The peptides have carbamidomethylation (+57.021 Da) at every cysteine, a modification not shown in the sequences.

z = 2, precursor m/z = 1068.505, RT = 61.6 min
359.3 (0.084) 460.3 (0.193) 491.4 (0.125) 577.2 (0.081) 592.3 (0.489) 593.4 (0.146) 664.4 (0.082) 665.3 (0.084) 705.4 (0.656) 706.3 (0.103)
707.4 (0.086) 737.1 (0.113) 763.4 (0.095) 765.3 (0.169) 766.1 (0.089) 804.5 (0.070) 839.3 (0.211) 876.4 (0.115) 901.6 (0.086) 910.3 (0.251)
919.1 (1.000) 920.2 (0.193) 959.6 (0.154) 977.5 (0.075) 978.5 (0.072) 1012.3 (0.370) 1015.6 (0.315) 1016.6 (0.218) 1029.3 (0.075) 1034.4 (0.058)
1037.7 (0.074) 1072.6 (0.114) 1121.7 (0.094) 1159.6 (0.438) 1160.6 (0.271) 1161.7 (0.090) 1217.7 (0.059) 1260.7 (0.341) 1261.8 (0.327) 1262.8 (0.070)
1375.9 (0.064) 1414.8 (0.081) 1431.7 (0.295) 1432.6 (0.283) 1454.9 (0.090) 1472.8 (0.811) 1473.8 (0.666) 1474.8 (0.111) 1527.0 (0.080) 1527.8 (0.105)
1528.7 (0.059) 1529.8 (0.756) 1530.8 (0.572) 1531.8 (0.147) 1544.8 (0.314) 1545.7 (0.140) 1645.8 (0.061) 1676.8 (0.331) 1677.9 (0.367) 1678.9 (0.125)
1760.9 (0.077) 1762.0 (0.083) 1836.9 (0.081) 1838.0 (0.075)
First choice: IWCFGPDTSGPNVITDQTK 99%
Modified residues: only the fixed ones; Formula: C94H142N24O31S; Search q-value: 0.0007; Protein match: Elongation factor 2 (EF2, Q9M655); Precursor neutral mass: 2134.995 Da
Peak assignments:
* 359.3 = y3-NH3
* 460.3 = b3
* 491.4 = y4
* 592.3 = y5
* 593.4 = y5 M+1
* 664.4 = b5
* 705.4 = y6
* 706.3 = y6 M+1
* 737.1 = y14 2+
* 765.3 = y15 2+
* 804.5 = y7
* 839.3 = y16 2+
* 876.4 = b7
* 901.6 = y8-NH3
* 919.1 = y17 2+
* 959.6 = b8-H2O
* 977.5 = b8
* 1012.3 = y18 2+
* 1015.6 = y9
* 1016.6 = y9 M+1
* 1072.6 = y10
* 1159.6 = y11
* 1160.6 = y11 M+1
* 1260.7 = y12
* 1261.8 = y12 M+1
* 1375.9 = y13
* 1414.8 = b13-NH3
* 1431.7 = b13
* 1432.6 = b13 M+1
* 1472.8 = y14
* 1473.8 = y14 M+1
* 1527.8 = b14-NH3
* 1528.7 = b14-NH3 M+1
* 1529.8 = y15
* 1530.8 = y15 M+1
* 1544.8 = b14
* 1545.7 = b14 M+1
* 1645.8 = b15
* 1676.8 = y16
* 1677.9 = y16 M+1
* 1760.9 = b16
* 1762.0 = b16 M+1
* 1836.9 = y17
* 1838.0 = y17 M+1

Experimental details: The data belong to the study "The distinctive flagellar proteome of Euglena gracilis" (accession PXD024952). This sample is of Euglena gracilis origin. Conditions of this sample: strain: Z1; medium: Hutner's medium; material: flagellar fraction. Digestion enzyme: trypsin. Mass spectrometer: LTQ Orbitrap Velos. Fragmentation method: CID. Low-resolution MS/MS; allow 0.5 m/z on fragment masses.